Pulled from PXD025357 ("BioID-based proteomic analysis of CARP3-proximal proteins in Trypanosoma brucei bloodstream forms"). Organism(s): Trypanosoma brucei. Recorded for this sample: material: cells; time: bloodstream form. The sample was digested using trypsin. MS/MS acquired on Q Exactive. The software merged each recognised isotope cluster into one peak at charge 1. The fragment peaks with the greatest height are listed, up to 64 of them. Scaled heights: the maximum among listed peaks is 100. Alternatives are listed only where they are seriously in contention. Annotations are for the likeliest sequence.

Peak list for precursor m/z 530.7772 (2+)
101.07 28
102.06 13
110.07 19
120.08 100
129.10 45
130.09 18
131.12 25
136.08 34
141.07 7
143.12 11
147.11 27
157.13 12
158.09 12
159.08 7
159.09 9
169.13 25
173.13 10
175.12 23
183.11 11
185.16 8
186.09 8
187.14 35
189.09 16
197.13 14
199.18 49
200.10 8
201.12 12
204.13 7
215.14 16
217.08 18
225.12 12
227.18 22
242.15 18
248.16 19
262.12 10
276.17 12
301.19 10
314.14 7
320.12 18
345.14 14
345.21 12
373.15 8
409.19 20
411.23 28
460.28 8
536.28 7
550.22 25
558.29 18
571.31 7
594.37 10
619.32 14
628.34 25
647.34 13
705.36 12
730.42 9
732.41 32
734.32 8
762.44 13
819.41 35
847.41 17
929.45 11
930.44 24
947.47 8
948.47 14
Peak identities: 101.07 is imm. Q, 120.08 is imm. F, 129.10 is y1-H2O, 130.09 is y1-NH3, 136.08 is imm. Y, 147.11 is y1, 225.12 is b2-NH3, 242.15 is b2, 248.16 is y2, 409.19 is int NFF, 411.23 is y3, 558.29 is y4, 705.36 is y5, 819.41 is y6, 929.45 is y7-H2O, 930.44 is y7-NH3, 947.47 is y7
Possible identities:
#1 IQNFFYTK (confidence 0.99)
PTMs: none
Elemental formula: C52H73N11O13
Monoisotopic mass: 1059.5389 Da
Bonds covered: 7 of 7
Protein match: Adenylosuccinate synthetase (Tb11.02.1120, Q386E7)
Measured neutral mass: 1059.540 Da